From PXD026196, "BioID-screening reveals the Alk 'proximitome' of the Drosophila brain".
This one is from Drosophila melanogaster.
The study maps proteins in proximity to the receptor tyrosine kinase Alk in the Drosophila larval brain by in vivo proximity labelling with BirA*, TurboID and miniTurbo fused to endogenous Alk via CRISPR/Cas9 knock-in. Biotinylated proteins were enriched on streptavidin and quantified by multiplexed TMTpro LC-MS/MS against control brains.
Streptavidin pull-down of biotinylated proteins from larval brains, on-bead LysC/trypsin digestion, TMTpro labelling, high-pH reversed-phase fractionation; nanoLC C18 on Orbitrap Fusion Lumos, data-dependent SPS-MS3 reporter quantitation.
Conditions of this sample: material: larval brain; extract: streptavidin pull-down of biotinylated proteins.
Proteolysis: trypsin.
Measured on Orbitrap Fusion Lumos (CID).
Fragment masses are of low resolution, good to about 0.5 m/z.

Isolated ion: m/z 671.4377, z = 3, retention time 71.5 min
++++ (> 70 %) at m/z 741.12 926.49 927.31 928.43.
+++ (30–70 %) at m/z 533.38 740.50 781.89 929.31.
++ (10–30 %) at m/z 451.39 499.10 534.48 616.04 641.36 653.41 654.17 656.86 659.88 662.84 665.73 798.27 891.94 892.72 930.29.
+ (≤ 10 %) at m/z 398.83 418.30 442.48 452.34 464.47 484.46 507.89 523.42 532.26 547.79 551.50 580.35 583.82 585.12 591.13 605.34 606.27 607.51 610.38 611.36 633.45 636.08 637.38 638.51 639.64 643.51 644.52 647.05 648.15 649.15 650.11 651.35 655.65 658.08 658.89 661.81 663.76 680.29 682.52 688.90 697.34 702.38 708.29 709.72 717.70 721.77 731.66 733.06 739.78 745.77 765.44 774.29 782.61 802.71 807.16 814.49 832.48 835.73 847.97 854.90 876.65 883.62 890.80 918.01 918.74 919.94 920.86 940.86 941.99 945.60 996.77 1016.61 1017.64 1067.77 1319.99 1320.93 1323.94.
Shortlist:
1. [TMTpro]-LDPTTIALK[TMTpro]K[TMTpro] 99%
Modified residues: a TMTpro tag on the N-terminus, a TMTpro tag on K9 and a TMTpro tag on K10 | Theoretical neutral mass: 2011.2863 Da | Precursor mass error: +2.5 ppm | Intensity explained: 28% | Protein's organism: Drosophila melanogaster | Observed mass: 2011.291 Da | Order not fixed by the main ion series: P3-T4
Ion assignments: {"y1": 451.39, "y2": 883.62, "y3": 996.77, "y3^2": 499.10, "y4": 1067.77, "y5^2": 591.13, "y6^2": 641.36, "y8^2": 740.50, "y9^2": 798.27, "b1": 418.30, "b2": 533.38, "b5": 832.48, "b6": 945.60, "b7": 1016.61, "b9^2": 781.89, "precursor-H2O^3": 665.73, "y1 13C": 452.34, "b2 13C": 534.48, "b7 13C": 1017.64}